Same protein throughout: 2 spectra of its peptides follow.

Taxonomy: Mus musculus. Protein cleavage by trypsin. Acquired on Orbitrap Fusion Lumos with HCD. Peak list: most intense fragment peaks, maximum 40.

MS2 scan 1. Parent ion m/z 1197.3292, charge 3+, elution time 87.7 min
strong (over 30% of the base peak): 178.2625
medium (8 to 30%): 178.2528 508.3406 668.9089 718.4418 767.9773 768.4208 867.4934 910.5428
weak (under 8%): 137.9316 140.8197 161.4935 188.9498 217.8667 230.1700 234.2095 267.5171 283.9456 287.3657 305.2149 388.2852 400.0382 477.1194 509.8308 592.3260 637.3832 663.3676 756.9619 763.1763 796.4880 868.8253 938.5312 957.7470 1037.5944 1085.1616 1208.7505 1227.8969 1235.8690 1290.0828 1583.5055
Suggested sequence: [TMTpro]-ASEAIK[TMTpro]GAVVGIDLGTTNSC[Carbamidomethyl]VAVMEGK[TMTpro], probability 0.99
Peaks accounted for: 305.2149: whole tag; 508.3406: y2; 592.3260: b3; 637.3832: y3; 663.3676: b4; 668.9089: b8^2+; 718.4418: b9^2+; 767.9773: b10^2+; 768.4208: y4; 796.4880: b11^2+; 867.4934: y5; 910.5428: b13^2+; 938.5312: y6; 1037.5944: y7; 1208.7505: b6

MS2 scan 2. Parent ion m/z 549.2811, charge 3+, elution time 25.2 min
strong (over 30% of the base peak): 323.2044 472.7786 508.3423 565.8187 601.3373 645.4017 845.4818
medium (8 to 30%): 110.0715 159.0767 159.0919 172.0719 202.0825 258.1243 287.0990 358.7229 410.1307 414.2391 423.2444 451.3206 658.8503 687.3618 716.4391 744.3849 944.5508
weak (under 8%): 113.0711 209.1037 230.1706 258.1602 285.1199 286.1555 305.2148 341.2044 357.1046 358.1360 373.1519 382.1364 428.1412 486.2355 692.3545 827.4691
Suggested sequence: ASNGDAWVEAHGK[TMTpro], probability 0.99
Peaks accounted for: 110.0715: Imm-H; 159.0767: b2; 159.0919: Imm-W; 172.0719: internal NG; 202.0825: internal SN; 209.1037: internal AH; 258.1243: internal AW; 258.1602: internal WV-CO; 286.1555: internal WV; 287.0990: internal NGD; 305.2148: whole tag; 323.2044: y3^2+; 358.1360: internal NGDA; 358.7229: y4^2+; 373.1519: internal DAW; 414.2391: y5-H2O^2+; 423.2444: y5^2+; 428.1412: b5-NH3; 451.3206: y1; 472.7786: y6^2+; 486.2355: internal AWVE; 508.3423: y2; 565.8187: y7^2+; 601.3373: y8^2+; 645.4017: y3; 658.8503: y9^2+; 687.3618: y10^2+; 716.4391: y4; 744.3849: y11^2+; 827.4691: y5-H2O; 845.4818: y5; 944.5508: y6

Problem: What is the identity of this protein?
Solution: Stress-70 protein, mitochondrial (Hspa9, P38647).

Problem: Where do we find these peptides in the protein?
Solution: ASEAIKGAVVGIDLGTTNSCVAVMEGK (47-73), ASNGDAWVEAHGK (147-159).

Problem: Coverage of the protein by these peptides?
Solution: The covered part amounts to 40 of 679 residues (6%).